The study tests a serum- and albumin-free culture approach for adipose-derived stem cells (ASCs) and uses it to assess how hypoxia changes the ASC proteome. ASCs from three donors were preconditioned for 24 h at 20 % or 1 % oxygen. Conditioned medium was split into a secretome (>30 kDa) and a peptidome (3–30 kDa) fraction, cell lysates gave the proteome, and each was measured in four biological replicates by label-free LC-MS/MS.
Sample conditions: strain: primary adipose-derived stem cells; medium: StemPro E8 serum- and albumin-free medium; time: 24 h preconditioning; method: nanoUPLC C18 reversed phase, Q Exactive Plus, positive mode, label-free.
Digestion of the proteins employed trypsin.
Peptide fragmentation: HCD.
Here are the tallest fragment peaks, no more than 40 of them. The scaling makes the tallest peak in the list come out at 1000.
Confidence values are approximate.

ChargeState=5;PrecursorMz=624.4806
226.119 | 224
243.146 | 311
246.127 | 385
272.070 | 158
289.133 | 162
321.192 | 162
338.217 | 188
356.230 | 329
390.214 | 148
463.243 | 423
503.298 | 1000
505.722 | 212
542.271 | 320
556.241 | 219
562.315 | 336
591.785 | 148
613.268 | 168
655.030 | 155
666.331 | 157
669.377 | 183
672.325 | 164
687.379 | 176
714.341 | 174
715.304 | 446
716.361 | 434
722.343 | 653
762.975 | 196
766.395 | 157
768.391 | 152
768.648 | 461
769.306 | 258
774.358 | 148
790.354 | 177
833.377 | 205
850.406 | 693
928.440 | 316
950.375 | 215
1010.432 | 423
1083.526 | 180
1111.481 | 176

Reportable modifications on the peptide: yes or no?
Yes - carbamidomethylation on C8, carbamidomethylation on C19, carbamidomethylation on C21 and carbamidomethylation on C23.

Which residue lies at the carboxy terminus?
Arginine [R].

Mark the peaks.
[(503.30, "b4"), (850.41, "y6"), (722.34, "y5"), (768.65, "y18^3"), (715.30, "y17^3"), (463.24, "y3"), (1010.43, "y7"), (562.32, "y4"), (356.23, "b3"), (243.15, "b2"), (226.12, "b2-17"), (556.24, "y8^2"), (505.72, "y7^2"), (833.38, "y6-17"), (338.22, "b3-18"), (669.38, "b6-18"), (687.38, "b6"), (1111.48, "y8"), (613.27, "y9^2"), (289.13, "internal C[+57.0215]K")]

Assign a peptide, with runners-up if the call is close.
NKLFPSQC[+57.0215]GANREFDENTC[+57.0215]QC[+57.0215]VC[+57.0215]KR
Estimated confidence: 99%

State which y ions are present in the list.
y3, y4, y5, y6, y7, y8, y9, y17 and y18.

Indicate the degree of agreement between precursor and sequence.
We calculate m/z 624.4800, so the error is +0.9 ppm.

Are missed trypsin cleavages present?
Total missed: 3 (after K2, R12 and K24).

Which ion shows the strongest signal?
Peak at m/z 503.298, assigned b4: the first 4 residues (NKLF), charge 1+.